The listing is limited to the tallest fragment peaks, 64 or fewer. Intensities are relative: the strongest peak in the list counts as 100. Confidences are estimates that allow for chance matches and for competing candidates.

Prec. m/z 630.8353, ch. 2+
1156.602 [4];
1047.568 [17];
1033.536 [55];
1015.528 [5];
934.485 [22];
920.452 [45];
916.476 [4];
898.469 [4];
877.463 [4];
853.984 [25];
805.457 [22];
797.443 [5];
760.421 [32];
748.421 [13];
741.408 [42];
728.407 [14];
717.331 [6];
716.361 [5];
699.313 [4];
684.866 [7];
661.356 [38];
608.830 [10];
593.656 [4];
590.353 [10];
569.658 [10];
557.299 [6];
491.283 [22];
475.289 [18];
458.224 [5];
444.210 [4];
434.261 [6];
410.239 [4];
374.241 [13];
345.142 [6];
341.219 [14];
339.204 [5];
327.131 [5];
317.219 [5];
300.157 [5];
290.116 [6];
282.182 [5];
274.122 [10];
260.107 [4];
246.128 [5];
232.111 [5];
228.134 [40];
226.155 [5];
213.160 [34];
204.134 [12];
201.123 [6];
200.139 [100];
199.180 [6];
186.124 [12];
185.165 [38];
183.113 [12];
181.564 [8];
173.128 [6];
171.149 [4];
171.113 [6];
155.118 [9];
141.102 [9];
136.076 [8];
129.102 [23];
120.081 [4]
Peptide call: NILC(+57.02)VGETGLGK, toss-up, 50%; NILC(+57.02)VGETGIGK, toss-up, 50%
Leucine and isoleucine cannot be told apart here.
Neutral mass: 1259.656 Da
Identified fragments, assuming the first:
* 129.10 = y1-H2O
* 171.11 = int(GL)
* 186.12 = y2-H2O
* 200.14 = a2
* 204.13 = y2
* 228.13 = b2
* 232.11 = int(C(+57.02)V-CO)
* 246.13 = int(LC(+57.02)-CO)
* 260.11 = int(C(+57.02)V)
* 274.12 = int(LC(+57.02))
* 317.22 = y3
* 341.22 = b3
* 345.14 = int(GETG)
* 374.24 = y4
* 475.29 = y5
* 661.36 = y7
* 760.42 = y8
* 920.45 = y9
* 1015.53 = y10-H2O
* 1033.54 = y10

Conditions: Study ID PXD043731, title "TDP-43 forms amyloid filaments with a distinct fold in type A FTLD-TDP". Source species: Homo sapiens. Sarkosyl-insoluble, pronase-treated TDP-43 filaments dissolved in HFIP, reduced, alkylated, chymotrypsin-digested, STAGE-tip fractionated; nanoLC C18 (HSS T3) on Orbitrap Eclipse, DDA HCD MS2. Cleavage enzyme: chymotrypsin. Acquired on Orbitrap Eclipse with HCD.